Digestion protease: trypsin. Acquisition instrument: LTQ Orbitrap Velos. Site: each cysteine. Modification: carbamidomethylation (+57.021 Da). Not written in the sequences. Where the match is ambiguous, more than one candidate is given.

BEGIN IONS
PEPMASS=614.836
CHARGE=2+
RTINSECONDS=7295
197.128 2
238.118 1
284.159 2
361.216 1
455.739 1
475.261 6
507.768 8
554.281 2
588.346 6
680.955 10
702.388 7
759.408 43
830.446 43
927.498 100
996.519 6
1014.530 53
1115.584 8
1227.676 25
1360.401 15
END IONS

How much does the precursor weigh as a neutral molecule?
Result 1227.657 Da; calc: (m/z − 1.00728) × 2.

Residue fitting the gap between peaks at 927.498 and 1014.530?
The residue matching the gap of 87.032 is serine (S), residue mass 87.032.

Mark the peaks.
b2-H2O = 197.13 | b3-H2O = 284.16 | y3 = 361.22 | y9-NH3^2+ = 455.74 | y4 = 475.26 | y10^2+ = 507.77 | y5 = 588.35 | y6 = 702.39 | y7 = 759.41 | y8 = 830.45 | y9 = 927.50 | y10-H2O = 996.52 | y10 = 1014.53 | y11 = 1115.58

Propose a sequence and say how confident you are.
{"LTSPAGNINSVR": "confident, 99%"}

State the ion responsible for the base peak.
m/z 927.498 is assigned as y9, that is, the last 9 residues (PAGNINSVR), charge 1+.

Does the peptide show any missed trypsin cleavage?
None present.